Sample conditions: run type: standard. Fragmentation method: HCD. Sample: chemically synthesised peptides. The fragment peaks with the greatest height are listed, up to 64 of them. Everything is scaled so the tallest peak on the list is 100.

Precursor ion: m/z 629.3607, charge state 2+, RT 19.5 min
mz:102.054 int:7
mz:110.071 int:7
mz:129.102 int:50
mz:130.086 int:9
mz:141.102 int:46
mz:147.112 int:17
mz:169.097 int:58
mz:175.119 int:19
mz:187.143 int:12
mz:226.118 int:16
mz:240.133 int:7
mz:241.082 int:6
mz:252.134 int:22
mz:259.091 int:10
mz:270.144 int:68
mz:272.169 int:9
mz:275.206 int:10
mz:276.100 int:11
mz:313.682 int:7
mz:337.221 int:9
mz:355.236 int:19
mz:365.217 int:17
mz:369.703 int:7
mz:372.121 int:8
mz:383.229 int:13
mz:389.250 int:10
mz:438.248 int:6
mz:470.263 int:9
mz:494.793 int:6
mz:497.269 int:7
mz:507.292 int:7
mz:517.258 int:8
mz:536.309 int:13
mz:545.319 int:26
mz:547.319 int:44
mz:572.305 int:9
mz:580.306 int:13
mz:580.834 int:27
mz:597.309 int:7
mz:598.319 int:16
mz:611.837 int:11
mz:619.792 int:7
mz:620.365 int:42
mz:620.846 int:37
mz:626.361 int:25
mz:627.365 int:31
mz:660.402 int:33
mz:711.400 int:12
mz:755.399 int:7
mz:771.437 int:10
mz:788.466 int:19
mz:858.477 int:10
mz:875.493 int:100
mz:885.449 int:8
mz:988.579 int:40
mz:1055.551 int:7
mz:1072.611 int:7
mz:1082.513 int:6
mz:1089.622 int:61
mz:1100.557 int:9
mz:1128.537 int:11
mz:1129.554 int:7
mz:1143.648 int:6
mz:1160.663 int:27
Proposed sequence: PATLSQIGTNKK
Match confidence: 0.99
Calculated mass: 1256.7089 Da | Intensity explained: 69% | Bonds covered: 10 of 11 | Observed mass: 1256.707 Da | Order taken from the database: G8-T9
Marked peaks: 129.10 y1-H2O; 130.09 y1-NH3; 141.10 a2; 147.11 y1; 169.10 b2; 252.13 b3-H2O; 270.14 b3; 275.21 y2; 355.24 a4; 365.22 b4-H2O; 383.23 b4; 389.25 y3; 438.25 y8++; 470.26 b5; 494.79 y9++; 536.31 y10-H2O++; 545.32 y10++; 547.32 y5; 580.31 b6-H2O; 580.83 y11++; 598.32 b6; 620.85 parent-NH3++; 660.40 y6; 711.40 b7; 771.44 y7-NH3; 788.47 y7; 875.49 y8; 988.58 y9; 1089.62 y10; 1160.66 y11